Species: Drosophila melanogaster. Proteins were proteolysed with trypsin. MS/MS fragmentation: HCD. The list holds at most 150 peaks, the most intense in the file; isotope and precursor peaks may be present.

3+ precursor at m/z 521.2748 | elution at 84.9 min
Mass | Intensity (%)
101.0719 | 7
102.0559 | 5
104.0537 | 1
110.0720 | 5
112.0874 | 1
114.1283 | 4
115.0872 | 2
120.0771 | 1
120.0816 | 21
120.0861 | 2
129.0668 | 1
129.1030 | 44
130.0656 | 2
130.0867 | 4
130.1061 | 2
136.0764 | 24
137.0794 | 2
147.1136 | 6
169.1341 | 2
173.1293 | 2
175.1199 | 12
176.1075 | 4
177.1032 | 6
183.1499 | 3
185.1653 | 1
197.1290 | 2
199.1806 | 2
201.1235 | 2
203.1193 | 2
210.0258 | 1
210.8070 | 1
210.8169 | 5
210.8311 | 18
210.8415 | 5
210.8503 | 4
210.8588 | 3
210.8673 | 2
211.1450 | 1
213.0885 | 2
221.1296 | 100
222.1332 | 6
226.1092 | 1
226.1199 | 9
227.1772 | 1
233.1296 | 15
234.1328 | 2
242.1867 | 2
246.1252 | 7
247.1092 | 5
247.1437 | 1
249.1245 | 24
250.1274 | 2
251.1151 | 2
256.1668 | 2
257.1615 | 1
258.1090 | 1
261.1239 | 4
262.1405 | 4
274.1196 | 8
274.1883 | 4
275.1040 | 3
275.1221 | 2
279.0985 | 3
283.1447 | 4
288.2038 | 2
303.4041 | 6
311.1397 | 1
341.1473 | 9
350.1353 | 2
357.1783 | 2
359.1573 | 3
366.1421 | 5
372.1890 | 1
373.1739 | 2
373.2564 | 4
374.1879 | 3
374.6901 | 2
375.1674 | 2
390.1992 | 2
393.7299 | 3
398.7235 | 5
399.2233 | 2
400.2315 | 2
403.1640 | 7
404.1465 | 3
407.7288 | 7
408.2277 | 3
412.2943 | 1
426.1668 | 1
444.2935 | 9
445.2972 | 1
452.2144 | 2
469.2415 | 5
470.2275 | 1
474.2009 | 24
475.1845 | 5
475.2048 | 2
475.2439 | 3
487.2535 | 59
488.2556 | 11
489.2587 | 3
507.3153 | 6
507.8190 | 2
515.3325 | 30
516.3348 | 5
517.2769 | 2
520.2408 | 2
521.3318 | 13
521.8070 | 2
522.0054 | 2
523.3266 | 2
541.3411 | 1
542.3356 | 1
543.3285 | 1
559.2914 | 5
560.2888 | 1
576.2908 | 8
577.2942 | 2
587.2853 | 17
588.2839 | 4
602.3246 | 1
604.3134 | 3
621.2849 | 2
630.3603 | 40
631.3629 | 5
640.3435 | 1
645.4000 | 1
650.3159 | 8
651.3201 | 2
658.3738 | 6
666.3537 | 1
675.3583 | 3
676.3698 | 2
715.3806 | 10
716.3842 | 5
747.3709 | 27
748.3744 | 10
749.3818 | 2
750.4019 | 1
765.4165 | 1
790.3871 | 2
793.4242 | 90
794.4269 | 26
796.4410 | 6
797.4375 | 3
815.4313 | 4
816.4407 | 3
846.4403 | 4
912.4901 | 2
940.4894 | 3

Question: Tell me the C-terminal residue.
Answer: K = lysine.

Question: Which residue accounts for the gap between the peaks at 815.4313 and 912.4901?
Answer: Subtraction gives 97.0588, which matches the residue mass of proline (P) (97.0528).

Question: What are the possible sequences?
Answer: [Gln->pyro-Glu]-QYEALKVPYPQDK - fairly high

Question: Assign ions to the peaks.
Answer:
| m/z | ion |
|---|---|
| 101.0719 | imm Q |
| 102.0559 | imm E |
| 129.1030 | y(1)-H2O |
| 130.0867 | y(1)-NH3 |
| 130.1061 | y(1)-H2O 13C |
| 136.0764 | imm Y |
| 137.0794 | imm Y 13C |
| 147.1136 | y(1) |
| 247.1092 | a(2) |
| 262.1405 | y(2) |
| 275.1040 | b(2) |
| 372.1890 | y(3)-H2O |
| 373.1739 | y(3)-NH3 |
| 374.1879 | y(6) 2+ |
| 374.6901 | y(6) 2+ 13C |
| 390.1992 | y(3) |
| 404.1465 | b(3) |
| 469.2415 | y(4)-H2O |
| 470.2275 | y(4)-NH3 |
| 475.1845 | b(4) |
| 487.2535 | y(4) |
| 488.2556 | y(4) 13C |
| 489.2587 | y(4) 13C2 |
| 650.3159 | y(5) |
| 651.3201 | y(5) 13C |
| 747.3709 | y(6) |
| 748.3744 | y(6) 13C |
| 749.3818 | y(6) 13C2 |
| 815.4313 | b(7) |
| 816.4407 | b(7) 13C |
| 846.4403 | y(7) |
| 912.4901 | b(8) |